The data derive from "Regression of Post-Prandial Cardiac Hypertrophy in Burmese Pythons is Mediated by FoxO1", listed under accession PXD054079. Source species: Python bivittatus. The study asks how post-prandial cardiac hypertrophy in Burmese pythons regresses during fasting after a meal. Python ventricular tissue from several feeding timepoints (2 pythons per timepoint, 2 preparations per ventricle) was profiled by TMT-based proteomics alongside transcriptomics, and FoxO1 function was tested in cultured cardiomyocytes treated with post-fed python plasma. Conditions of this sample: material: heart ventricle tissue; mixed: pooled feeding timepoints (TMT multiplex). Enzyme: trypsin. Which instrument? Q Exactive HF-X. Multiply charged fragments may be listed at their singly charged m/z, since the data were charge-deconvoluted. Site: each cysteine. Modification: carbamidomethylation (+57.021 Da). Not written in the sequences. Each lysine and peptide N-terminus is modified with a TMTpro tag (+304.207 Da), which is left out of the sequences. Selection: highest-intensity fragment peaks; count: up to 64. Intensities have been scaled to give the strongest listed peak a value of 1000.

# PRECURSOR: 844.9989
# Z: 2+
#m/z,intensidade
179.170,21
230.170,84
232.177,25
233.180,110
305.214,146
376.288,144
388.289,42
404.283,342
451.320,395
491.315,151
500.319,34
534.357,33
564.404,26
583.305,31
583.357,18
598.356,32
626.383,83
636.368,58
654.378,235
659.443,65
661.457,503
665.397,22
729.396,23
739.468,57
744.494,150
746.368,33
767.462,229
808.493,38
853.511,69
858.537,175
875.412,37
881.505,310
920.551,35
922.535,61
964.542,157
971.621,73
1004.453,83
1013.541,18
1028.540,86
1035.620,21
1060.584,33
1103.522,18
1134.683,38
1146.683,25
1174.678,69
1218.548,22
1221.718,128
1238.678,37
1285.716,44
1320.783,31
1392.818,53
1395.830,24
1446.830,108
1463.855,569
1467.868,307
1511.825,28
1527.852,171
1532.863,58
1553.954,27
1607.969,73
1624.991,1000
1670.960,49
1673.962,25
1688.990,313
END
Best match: VSYINM(ox)PIK (0.99)
Modifications: oxidation on M6
Molecular formula: C65[13C]14H131N13[15N]4O20S
Calculated mass: 1687.9828 Da
Error: +0.3 ppm
Share of listed intensity explained: 55%
Organism: Python bivittatus
Explained peaks: y1 = 451.320 | y2 = 564.404 | y3 = 661.457 | y4 = 808.493 | y5 = 922.535 | y6 = 1035.620 | y8 = 1285.716 | b1 = 404.283 | b2 = 491.315 | b3 = 654.378 | b4 = 767.462 | b5 = 881.505 | b6 = 1028.540 | b8 = 1238.678 | y4-CH4SO = 744.494 | y5-CH4SO = 858.537 | y6-CH4SO = 971.621 | y7-CH4SO = 1134.683 | y8-CH4SO = 1221.718 | b3-H2O = 636.368 | b6-CH4SO = 964.542 | b8-CH4SO = 1174.678 | a1 = 376.288 | a3 = 626.383 | a4 = 739.468 | a5 = 853.511 | parent = 1688.990 | intact tag = 305.214